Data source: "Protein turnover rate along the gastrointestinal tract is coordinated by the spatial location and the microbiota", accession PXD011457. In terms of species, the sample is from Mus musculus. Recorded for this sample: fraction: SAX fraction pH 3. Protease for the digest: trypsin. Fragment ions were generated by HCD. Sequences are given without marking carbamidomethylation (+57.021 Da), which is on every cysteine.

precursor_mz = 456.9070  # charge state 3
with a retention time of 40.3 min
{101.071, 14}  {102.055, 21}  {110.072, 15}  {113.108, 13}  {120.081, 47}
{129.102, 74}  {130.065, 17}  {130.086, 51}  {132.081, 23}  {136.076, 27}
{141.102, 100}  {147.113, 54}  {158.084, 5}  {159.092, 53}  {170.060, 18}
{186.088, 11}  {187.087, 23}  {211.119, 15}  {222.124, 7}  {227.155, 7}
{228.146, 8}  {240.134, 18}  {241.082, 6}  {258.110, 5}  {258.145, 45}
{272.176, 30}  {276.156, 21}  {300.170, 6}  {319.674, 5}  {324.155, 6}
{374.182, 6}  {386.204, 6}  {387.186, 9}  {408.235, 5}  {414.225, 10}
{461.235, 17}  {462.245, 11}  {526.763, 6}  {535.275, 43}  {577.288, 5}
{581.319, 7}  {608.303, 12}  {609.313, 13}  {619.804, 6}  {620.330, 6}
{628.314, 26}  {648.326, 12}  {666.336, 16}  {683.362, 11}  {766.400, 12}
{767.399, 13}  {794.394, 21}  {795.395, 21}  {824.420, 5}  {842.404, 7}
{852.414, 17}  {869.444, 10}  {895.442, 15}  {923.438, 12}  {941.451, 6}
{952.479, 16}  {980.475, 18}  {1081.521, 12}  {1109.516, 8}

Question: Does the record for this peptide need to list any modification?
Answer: No, none.

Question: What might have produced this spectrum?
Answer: LWARYAFGQEK [almost certain, 99%]

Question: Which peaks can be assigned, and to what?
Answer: 147.113 -> y1; 276.156 -> y2; 461.235 -> y4; 608.303 -> y5; 842.404 -> y7; 535.275 -> y9^2; 628.314 -> y10^2; 300.170 -> b2; 129.102 -> y1-18; 130.086 -> y1-17; 258.145 -> y2-18; 386.204 -> y3-18; 387.186 -> y3-17; 526.763 -> y9-17^2; 619.804 -> y10-17^2; 272.176 -> a2; 186.088 -> internal-GQ; 228.146 -> internal-AR; 258.110 -> internal-QE; 414.225 -> internal-WAR; 462.245 -> internal-ARYA; 577.288 -> internal-WARY; 101.071 -> Q immonium; 102.055 -> E immonium; 120.081 -> F immonium; 136.076 -> Y immonium; 159.092 -> W immonium

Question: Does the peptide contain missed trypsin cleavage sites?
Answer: The enzyme failed to cut after R4, giving a count of 1.

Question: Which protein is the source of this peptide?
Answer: NADH dehydrogenase [ubiquinone] 1 alpha subcomplex subunit 2 (Ndufa2, Q9CQ75), residues 65 to 75.

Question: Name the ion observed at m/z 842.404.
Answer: m/z 842.404 is y7: the last 7 residues (YAFGQEK), charge 1+.

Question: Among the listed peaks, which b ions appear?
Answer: b2.